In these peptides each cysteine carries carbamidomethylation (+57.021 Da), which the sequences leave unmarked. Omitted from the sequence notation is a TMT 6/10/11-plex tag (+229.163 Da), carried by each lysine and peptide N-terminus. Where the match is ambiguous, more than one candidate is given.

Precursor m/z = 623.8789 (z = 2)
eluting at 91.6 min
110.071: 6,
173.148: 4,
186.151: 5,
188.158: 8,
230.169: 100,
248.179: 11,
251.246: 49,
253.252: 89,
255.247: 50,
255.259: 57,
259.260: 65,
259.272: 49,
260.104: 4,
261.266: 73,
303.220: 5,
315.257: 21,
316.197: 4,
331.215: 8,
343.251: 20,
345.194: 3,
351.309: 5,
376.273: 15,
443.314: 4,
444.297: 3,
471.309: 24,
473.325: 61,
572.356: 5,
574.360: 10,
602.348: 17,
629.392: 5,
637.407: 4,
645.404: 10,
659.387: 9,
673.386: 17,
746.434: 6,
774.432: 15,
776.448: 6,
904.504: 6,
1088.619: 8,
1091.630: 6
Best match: IQMATPK
Confidence in the match: confident
Mods: only the fixed ones | Formula: C50[13C]8H101N11[15N]2O14S | Theoretical neutral mass: 1245.7521 Da | Error: -7.1 ppm | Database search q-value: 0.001 | Source protein: Transmembrane 9 superfamily member (MGAL_10B019171, A0A8B6BSY8) | Protein positions: 91-97
Ion assignments: y1 = 376.273; y2 = 473.325; y4 = 645.404; y5 = 776.448; y6 = 904.504; b1 = 343.251; b2 = 471.309; b3 = 602.348; b4 = 673.386; b5 = 774.432; a1 = 315.257; a2 = 443.314; a3 = 574.360; a5 = 746.434; intact tag = 230.169

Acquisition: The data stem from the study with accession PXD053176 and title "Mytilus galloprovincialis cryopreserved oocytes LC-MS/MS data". The sample was sourced from Mytilus galloprovincialis. Conditions of this sample: material: oocytes; multiplexed conditions: seawater control, DMSO 1.5 M, ethylene glycol 1.5 M, each cryoprotectant with flash freezing or monitored slow freezing; fraction: 7. The digestion used trypsin. Measured on LTQ Orbitrap Elite.